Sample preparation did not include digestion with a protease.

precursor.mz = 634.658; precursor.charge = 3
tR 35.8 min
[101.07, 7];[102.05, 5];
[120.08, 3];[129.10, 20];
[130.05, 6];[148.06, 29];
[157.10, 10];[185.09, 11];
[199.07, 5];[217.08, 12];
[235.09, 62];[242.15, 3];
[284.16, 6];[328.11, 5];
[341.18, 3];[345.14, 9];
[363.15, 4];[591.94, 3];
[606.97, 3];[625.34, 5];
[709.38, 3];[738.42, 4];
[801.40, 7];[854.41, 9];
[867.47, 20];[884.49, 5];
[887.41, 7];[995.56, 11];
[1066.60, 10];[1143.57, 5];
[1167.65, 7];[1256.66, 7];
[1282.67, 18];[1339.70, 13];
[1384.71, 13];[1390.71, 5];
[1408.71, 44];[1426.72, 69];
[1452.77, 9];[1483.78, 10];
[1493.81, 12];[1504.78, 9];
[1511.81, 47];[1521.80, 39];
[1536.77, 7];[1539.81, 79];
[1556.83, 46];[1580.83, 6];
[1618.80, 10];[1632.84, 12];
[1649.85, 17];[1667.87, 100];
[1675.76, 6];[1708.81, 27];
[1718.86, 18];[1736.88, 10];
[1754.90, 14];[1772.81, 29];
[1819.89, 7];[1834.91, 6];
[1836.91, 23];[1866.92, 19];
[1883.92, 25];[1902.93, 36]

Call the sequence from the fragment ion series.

Taking the precursor at m/z 634.658 with its charge of 3+, we get a neutral mass of 1900.952 Da.

y-ion series, C-terminus onward, starting at 19.018 (water plus a proton):
y1 148.06: +129.04 = E
y2 235.09: +87.03 = S
y3 363.15: +128.06 = Q
y? 1618.80: +1255.65 = a stretch that the mass alone does not identify
Delta mass, final y ion to intact peptide (MH+): 283.16 = a stretch that the mass alone does not identify

b ions read from the N-terminal end; the starting point is a proton (1.007):
b2 185.09: +184.08 = a gap, perhaps P + S
b3 284.16: +99.07 = V
b4 341.18: +57.02 = G
b6 625.34: +284.16 = a gap, perhaps Q + R
b7 738.42: +113.08 = L/I
b8 867.47: +129.05 = E
b9 995.56: +128.09 = K
b10 1066.60: +71.04 = A
b11 1167.65: +101.05 = T
b12 1282.67: +115.02 = D
b13 1339.70: +57.03 = G
b14 1426.72: +87.02 = S
b15 1539.81: +113.09 = L/I
b16 1667.87: +128.06 = Q
b17 1754.90: +87.03 = S
Taking water and the last b ion from MH+ leaves 129.05 = E

Together the steps give [184.08 Da]VG[284.16 Da]LEKATDGSLQSE, with each open stretch written as its mass. L is written for L/I.

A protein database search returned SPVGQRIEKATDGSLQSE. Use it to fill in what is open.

The gap of 184.08 is SP, calculated 184.085.
The gap of 284.16 is QR, calculated 284.160.
Total: 1900.949 Da calculated, 1900.952 Da from the precursor.

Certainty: almost certain
Labelled peaks: {"101.07": "immonium Q", "102.05": "immonium E", "130.05": "y1-H2O", "148.06": "y1", "157.10": "a2", "185.09": "b2", "217.08": "y2-H2O", "235.09": "y2", "242.15": "internal LQ", "284.16": "b3", "341.18": "b4", "345.14": "y3-H2O", "363.15": "y3", "625.34": "b6", "738.42": "b7", "867.47": "b8", "995.56": "b9", "1066.60": "b10", "1167.65": "b11", "1282.67": "b12", "1339.70": "b13", "1408.71": "b14-H2O", "1426.72": "b14", "1511.81": "a15", "1521.80": "b15-H2O", "1539.81": "b15", "1618.80": "y15", "1649.85": "b16-H2O", "1667.87": "b16", "1736.88": "b17-H2O", "1754.90": "b17"}